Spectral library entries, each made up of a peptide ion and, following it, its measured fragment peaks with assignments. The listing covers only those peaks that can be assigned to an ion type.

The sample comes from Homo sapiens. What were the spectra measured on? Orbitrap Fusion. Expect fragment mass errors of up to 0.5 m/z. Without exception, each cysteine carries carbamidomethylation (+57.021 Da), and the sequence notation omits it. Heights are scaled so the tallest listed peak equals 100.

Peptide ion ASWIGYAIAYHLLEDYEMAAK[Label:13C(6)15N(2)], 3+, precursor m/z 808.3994
226.2 28% [y2];
297.2 23% [y3];
327.1 100% [b3-H2O];
345.1 31% [b3];
428.2 26% [y4];
664.5 26% [y11++];
720.3 25% [y6];
781.6 17% [y13++];
835.4 14% [y7];
873.7 23% [y15++];
964.4 24% [y8];
965.5 17% [y8 isotope];
983.7 75% [y17++];
1040.1 23% [y18++];
1077.5 47% [y9];
1078.4 28% [y9 isotope];
1190.5 44% [y10];
1191.5 31% [y10 isotope];
1327.6 43% [y11];
1328.6 34% [y11 isotope];
1490.6 26% [y12];
1491.6 17% [y12 isotope];
1561.6 19% [y13];
1562.6 20% [y13 isotope]
Confidence: confident

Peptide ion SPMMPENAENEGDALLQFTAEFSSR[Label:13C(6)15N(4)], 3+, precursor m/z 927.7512
185.1 50% [y1 or b2];
316.2 32% [b3];
341.2 29% [y3-H2O];
359.2 24% [y3];
447.2 38% [b4];
506.3 43% [y4];
635.3 32% [y5];
673.3 23% [b6];
706.4 39% [y6];
807.4 65% [y7];
954.4 100% [y8];
955.5 48% [y8 isotope];
987.4 28% [b9];
1064.5 25% [y9-H2O];
1065.5 38% [y9-NH3 or b20-H2O++];
1082.5 98% [y9];
1083.4 64% [y9 isotope];
1138.7 31% [b21++];
1195.5 64% [y10];
1196.6 53% [y10 isotope]
Confidence: confident

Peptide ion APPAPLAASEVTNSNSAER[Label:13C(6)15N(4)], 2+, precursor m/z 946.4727
169.1 36% [b2];
185.1 11% [y1];
266.1 49% [b3];
309.2 14% [a4];
337.2 30% [b4];
547.3 9% [b6];
618.3 9% [b7];
689.3 7% [b8];
778.6 18% [y15++];
787.3 7% [y7];
888.4 19% [y8];
889.4 8% [y8 isotope];
911.2 100% [y18++];
937.7 6% [prec-H2O++];
987.4 13% [y9];
988.4 9% [y9 isotope];
1116.5 13% [y10];
1117.5 7% [y10 isotope];
1203.5 27% [y11];
1204.5 22% [y11 isotope];
1256.4 8% [y12-H2O];
1257.5 9% [y12-NH3];
1274.5 27% [y12];
1275.5 20% [y12 isotope];
1345.6 19% [y13];
1346.5 16% [y13 isotope];
1458.6 7% [y14];
1555.7 67% [y15];
1556.6 71% [y15 isotope];
1626.7 9% [y16];
1627.7 8% [y16 isotope];
1723.7 37% [y17];
1724.7 43% [y17 isotope]
Confidence: confident